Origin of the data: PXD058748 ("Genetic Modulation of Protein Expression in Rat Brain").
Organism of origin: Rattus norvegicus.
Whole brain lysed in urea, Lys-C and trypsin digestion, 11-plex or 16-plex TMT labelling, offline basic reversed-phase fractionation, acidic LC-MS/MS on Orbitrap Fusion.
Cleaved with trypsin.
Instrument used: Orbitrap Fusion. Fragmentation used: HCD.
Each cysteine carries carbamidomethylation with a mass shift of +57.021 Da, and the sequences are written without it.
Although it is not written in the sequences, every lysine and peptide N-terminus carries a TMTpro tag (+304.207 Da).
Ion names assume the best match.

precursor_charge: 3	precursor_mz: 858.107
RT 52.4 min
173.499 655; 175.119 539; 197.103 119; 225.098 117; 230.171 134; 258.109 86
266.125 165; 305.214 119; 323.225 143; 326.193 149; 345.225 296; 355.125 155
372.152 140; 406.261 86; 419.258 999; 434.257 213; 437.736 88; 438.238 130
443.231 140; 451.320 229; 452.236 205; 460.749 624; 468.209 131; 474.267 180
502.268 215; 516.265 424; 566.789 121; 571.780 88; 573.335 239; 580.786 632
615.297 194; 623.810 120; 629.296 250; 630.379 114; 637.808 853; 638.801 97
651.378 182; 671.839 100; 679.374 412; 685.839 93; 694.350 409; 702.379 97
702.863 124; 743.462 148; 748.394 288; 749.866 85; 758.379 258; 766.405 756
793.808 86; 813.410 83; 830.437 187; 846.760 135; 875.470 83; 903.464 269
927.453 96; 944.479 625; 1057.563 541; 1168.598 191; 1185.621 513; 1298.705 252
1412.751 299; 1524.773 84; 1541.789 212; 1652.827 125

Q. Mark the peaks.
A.
y1: 175.119
y3: 345.225
y4: 474.267
y5: 573.335
y6: 702.379
y7: 830.437
y8: 944.479
y9: 1057.563
y10: 1185.621
y11: 1298.705
y12: 1412.751
y13: 1541.789
b1: 419.258
b3: 679.374
b4: 766.405
b5: 903.464
b5^2+: 452.236
b6^2+: 516.265
b7^2+: 580.786
b8^2+: 637.808
b9^2+: 694.350
b10^2+: 758.379
y7-NH3: 813.410
y8-NH3: 927.453
y10-NH3: 1168.598
y13-NH3: 1524.773
y14-NH3: 1652.827
b4-H2O: 748.394
b5-H2O^2+: 443.231
b7-H2O^2+: 571.780
b8-NH3^2+: 629.296
b9-NH3^2+: 685.839
b10-NH3^2+: 749.866
a3: 651.378
a5: 875.470
SH-CO internal: 197.103
SH internal: 225.098
QE internal: 258.109
HQ internal: 266.125
QEN internal: 372.152
whole tag: 305.214

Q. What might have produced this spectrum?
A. {"NPYSHQENLQLNQEVEAVR": "99%"}

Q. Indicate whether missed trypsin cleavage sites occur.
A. None.

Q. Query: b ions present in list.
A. b1, b3, b4, b5, b6, b7, b8, b9 and b10.

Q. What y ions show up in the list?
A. y1, y3, y4, y5, y6, y7, y8, y9, y10, y11, y12 and y13.

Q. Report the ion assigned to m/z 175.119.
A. Ion y1 is the peak at m/z 175.119: the last residue (R), charge 1+.